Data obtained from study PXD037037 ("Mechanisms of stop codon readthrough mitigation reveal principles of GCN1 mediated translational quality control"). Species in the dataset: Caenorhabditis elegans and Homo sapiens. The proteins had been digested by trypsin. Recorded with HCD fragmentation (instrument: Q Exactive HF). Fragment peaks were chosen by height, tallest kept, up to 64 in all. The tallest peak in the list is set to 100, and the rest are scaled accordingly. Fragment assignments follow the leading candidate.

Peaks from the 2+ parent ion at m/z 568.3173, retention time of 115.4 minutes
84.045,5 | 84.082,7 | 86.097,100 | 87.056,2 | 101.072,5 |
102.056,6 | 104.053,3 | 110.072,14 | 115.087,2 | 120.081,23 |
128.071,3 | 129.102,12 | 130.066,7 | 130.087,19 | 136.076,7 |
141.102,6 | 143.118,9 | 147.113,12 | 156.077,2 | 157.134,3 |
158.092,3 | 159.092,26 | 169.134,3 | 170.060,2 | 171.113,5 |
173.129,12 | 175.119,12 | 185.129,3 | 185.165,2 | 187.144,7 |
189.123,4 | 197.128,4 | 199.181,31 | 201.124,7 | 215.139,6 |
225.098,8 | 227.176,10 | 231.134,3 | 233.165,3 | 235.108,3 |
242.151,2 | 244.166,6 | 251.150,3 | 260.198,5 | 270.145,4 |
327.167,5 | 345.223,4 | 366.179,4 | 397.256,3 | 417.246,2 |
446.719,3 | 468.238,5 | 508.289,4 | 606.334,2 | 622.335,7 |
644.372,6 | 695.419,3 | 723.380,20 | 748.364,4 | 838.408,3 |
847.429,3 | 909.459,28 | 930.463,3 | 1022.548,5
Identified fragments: 86.097: immonium L/I, 87.056: immonium N, 136.076: immonium Y, 143.118: int(GL-CO), 158.092: y1-NH3, 159.092: immonium W, 171.113: int(GL), 175.119: y1, 199.181: a2, 227.176: b2, 345.223: y3, 446.719: y7-NH3^2+, 508.289: y4, 622.335: y5, 723.380: y6, 909.459: y7, 1022.548: y8
Peptide call: ILWTNYGLR (confidence 0.99)
Mods: none
Explained intensity: 52%
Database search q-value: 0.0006
Measured neutral mass: 1134.620 Da
Stretches of unproven order: G7-L8